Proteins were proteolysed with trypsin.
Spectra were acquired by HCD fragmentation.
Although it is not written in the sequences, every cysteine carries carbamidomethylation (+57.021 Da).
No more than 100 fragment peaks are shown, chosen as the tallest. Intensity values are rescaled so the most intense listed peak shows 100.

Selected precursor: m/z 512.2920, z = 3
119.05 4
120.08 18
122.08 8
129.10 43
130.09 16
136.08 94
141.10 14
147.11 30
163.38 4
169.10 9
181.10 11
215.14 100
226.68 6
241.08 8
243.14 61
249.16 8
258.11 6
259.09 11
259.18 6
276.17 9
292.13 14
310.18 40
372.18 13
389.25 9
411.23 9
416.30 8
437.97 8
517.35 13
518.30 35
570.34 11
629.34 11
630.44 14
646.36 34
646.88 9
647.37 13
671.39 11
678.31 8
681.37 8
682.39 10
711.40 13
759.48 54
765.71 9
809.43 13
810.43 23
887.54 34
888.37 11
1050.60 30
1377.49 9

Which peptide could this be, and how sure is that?
LQ(+0.98)EIYQELTRLK
P(correct): 99%
Lower-ranked matches: none in contention

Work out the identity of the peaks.
147.11 (y1); 416.30 (y3); 517.35 (y4); 259.18 (y4++); 630.44 (y5); 759.48 (y6); 887.54 (y7); 1050.60 (y8); 646.88 (y10++); 711.40 (y11++); 243.14 (b2); 372.18 (b3); 129.10 (y1-H2O); 130.09 (y1-NH3); 629.34 (b10-H2O++); 215.14 (a2); 241.08 (int Q(+0.98)E-H2O); 258.11 (int QE); 259.09 (int Q(+0.98)E); 292.13 (int YQ); 136.08 (imm. Y); 647.37 (y10++ isotope)

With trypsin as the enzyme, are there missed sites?
1 skipped, after R10.

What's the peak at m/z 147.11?
You are looking at y1 at m/z 147.11, which corresponds to the last residue (K), charge 1+.

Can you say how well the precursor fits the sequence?
Theoretical m/z = 512.2874, thus error = +9.1 ppm.